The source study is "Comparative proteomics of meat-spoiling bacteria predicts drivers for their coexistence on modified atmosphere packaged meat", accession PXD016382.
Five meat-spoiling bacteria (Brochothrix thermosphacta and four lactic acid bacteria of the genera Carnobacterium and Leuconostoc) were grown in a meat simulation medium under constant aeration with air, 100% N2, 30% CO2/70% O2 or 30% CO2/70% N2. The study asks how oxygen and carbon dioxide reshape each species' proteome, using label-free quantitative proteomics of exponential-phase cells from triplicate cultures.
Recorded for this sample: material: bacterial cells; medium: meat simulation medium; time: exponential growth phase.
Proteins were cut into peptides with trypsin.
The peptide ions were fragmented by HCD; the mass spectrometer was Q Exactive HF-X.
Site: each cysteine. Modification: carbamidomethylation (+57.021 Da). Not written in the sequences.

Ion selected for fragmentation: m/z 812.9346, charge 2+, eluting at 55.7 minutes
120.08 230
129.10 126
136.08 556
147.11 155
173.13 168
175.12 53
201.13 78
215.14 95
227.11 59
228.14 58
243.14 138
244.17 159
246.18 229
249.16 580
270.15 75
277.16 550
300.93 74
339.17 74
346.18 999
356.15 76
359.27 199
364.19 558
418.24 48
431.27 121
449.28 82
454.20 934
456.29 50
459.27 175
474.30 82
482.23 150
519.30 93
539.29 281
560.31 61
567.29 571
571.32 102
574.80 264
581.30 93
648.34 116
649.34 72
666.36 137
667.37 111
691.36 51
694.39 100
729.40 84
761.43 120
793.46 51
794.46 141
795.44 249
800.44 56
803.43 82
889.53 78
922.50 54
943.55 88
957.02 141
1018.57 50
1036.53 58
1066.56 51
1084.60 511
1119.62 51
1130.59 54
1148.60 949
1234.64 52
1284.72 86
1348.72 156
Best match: YLSIPEEVLVTSM[Oxidation]K, 0.90
Chemical formula: C73H121N15O24S
Intensity explained: 56%
Backbone bonds with an ion: 9 of 13
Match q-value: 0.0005
Peak annotations: 346.18 (b3-H2O+); 1148.60 (y10+); 249.16 (a2+); 364.19 (b3+); 136.08 (Imm-Y); 277.16 (b2+); 1084.60 (y10-CH4SO+); 574.80 (y10++); 459.27 (b4-H2O+); 173.13 (LS-CO internal); 1348.72 (y12+); 147.11 (y1+); 482.23 (y4+); 666.36 (y12-NH3++); 129.10 (y1-H2O+); 667.37 (PEEVLV internal); 694.39 (y6+); 581.30 (y5+); 1284.72 (y12-CH4SO+); 201.13 (LS internal); 356.15 (PEE internal); 227.11 (PE internal); 1130.59 (y10-H2O+); 922.50 (y8+); 793.46 (y7+); 418.24 (y4-CH4SO+)